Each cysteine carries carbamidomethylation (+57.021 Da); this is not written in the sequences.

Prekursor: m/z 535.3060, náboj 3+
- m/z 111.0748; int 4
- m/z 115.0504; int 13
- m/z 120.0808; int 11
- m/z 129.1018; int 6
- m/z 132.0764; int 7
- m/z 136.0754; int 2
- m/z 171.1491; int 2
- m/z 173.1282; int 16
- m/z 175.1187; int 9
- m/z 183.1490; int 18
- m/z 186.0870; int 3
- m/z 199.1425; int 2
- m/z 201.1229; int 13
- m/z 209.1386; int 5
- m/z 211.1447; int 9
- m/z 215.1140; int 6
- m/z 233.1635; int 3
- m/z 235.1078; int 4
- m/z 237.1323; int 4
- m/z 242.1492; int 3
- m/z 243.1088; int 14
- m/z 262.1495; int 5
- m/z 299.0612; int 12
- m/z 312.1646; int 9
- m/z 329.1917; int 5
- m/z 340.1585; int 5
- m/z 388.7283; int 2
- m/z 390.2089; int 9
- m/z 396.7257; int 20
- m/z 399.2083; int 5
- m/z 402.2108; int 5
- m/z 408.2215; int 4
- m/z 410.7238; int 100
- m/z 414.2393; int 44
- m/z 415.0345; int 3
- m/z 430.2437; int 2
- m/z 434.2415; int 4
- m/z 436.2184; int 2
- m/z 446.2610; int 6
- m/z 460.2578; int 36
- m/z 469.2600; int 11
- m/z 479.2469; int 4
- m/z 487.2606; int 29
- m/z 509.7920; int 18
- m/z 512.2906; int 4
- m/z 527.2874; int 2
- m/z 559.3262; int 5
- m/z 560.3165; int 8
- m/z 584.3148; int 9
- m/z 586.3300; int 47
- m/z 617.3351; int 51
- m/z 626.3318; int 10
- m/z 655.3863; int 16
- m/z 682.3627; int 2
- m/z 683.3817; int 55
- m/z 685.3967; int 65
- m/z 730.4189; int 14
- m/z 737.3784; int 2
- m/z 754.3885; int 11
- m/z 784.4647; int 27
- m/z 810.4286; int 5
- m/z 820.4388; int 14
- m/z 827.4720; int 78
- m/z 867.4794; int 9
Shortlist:
1. RLEQGVHVVVGTPGR: confident
Error: +0.5 ppm
Matched intensity: 51%
Cleavages seen: 10 of 14
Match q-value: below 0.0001
Precursor neutral mass: 1602.896 Da
Annotated peaks:
175.12,y1
329.19,y3
430.24,y4
487.26,y5
586.33,y6
685.40,y7
784.46,y8
527.29,b4
584.31,b5
683.38,b6
820.44,b7
410.72,b7²⁺
460.26,b8²⁺
509.79,b9²⁺
559.33,b10²⁺
215.11,y2-NH3
312.16,y3-NH3
402.21,b7-NH3²⁺
655.39,a6
171.15,internal VV-CO
186.09,internal QG
199.14,internal VV
209.14,internal VH-CO
237.13,internal VH
Likely also present: GGQPIGGLGSAR, 2+, precursor 535.29. Ions: b2 115.05, b3 243.11, b4 340.16, y4 390.21, y6 560.32, y7 617.34, y8 730.42, y9 827.47

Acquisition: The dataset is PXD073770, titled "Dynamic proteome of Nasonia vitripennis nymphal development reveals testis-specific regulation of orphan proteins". Origin (species): Nasonia vitripennis. Peptides were produced with trypsin as the protease. Data were collected on Q Exactive HF.